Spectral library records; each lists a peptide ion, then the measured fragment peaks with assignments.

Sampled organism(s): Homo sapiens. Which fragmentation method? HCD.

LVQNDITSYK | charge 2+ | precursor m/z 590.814
101.072 39 imm. Q
110.072 56
120.081 41
129.103 100 y(1)-H2O
130.087 38 y(1)-NH3
136.076 70 imm. Y
143.118 16
147.113 71 y(1)
157.097 6
157.134 6
159.092 7
167.094 14
169.134 6
171.149 47
175.119 36
181.061 13
183.113 6
184.108 7
185.092 13
185.165 89 a(2)
193.097 8
197.129 6
199.072 24
199.145 34
200.140 33
201.123 13
212.103 7
213.160 22 b(2)
214.119 8
215.139 7
218.150 22
226.082 6
228.135 19
230.078 7
245.131 6
256.093 40
258.145 8
274.102 27
310.177 20 y(2)
341.107 8
347.175 7
397.208 14 y(3)
424.294 6
426.200 7
431.261 6
437.166 6
467.224 7
475.734 19 y(8)-H2O++
498.256 33 y(4)
573.320 6
611.342 8 y(5)
661.358 7
726.368 13 y(6)
745.429 38
746.421 6
774.440 7
840.407 24 y(7)
950.461 6 y(8)-H2O
951.446 26 y(8)-NH3
965.502 14
968.469 25 y(8)
969.460 13
983.516 7
985.548 7
Probability: 0.99

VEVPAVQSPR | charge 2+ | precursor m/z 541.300
120.081 5
129.102 3
136.075 2
141.102 4 int(PA-CO)
169.097 6 int(PA)
175.118 2 y(1)
187.144 3
197.128 2 int(VP)
201.123 22 a(2)
215.138 4
229.118 69 b(2)
233.128 3
234.127 3
235.126 2
243.133 2
249.122 2
255.145 1 y(2)-NH3
261.122 2
262.122 3
268.165 2 int(VPA)
272.170 2 y(2)
277.117 2
284.008 2
328.186 5 b(3)
359.203 4 y(3)
375.166 4
376.169 7
377.713 45 y(7)++
396.222 2 int(PAVQ)
427.248 7 y(8)++
487.261 9 y(4)
495.239 2
523.235 4
559.290 2
570.371 2
586.330 12 y(5)
646.326 4
657.367 16 y(6)
711.327 2
737.392 2 y(7)-NH3
754.418 100 y(7)
853.487 13 y(8)
982.534 3 y(9)
Probability: 0.90